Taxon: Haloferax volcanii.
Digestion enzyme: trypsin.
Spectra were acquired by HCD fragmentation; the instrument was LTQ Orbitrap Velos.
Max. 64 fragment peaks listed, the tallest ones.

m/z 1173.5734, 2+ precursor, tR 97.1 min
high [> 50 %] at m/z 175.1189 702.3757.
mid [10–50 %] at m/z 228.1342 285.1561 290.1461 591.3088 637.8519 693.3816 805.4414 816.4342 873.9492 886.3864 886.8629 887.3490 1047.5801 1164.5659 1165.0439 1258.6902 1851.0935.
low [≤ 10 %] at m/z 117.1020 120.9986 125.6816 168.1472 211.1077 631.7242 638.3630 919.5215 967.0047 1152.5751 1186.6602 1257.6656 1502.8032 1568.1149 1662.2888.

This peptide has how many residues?
The peptide is 21 residues long.

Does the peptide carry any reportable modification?
Nope.

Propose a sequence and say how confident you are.
VQGEADDLDEARELTLSTIDR
Est. probability: 0.99
Other possibilities: nothing close

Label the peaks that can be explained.
175.12 (y1), 702.38 (y12(2+)), 816.43 (y14(2+)), 873.95 (y15(2+)), 637.85 (y11(2+)), 228.13 (b2), 591.31 (y5), 805.44 (y7), 290.15 (y2), 285.16 (b3), 1164.57 (parent-H2O(2+)), 211.11 (b2-NH3)

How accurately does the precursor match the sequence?
The theoretical m/z is 1173.5746, which gives an error of -1.0 ppm.

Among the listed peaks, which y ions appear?
y1, y2, y5, y7, y11, y12, y14 and y15.

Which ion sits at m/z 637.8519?
The annotation at m/z 637.8519 is y11(2+), which stands for the last 11 residues (ARELTLSTIDR), charge 2+.

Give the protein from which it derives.
Translation initiation factor eIF-2B (FQA18_04565, A0A6C0UW22), residues 74 to 94; number of other genes with the same peptide: 1.